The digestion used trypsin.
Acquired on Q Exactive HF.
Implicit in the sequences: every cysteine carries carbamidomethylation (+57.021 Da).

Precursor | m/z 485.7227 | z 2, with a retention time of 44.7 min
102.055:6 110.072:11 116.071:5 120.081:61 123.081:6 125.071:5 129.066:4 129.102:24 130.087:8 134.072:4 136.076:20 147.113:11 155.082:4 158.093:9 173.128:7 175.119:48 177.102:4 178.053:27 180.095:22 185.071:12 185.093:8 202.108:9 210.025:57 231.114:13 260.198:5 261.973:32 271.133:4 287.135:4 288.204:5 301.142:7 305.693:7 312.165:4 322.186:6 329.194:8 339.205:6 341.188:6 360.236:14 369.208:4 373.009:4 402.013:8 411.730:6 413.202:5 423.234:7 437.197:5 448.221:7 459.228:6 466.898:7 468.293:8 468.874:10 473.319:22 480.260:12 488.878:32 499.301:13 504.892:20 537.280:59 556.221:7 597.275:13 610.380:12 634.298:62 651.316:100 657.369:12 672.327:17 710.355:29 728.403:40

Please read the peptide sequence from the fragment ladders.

A precursor at m/z 485.7227 with charge 2+ means a neutral mass of 969.431 Da.

y series, C-terminal end first, starting from the mass of water plus a proton (19.018):
y1 175.119: +156.101 = R
y2 322.186: +147.067 = F
y3 423.234: +101.048 = T
y4 480.260: +57.026 = G
y5 537.280: +57.020 = G
y6 651.316: +114.036 = N
Spacing between the final y ion and MH+: 319.12 = a gap of unknown composition

These steps get as far as {319.12}NGGTFR, leaving the gaps open.

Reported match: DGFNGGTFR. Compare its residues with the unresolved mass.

319.12 = DGF (calculated 319.117)
Its calculated mass is 969.430 Da, and the precursor gives 969.431.

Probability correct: 99%
Peak labels: y6 651.32; y6-NH3 634.30; imm. F 120.08; y5 537.28; y1 175.12; y4 480.26; y1-NH3 158.09; y3 423.23; y2 322.19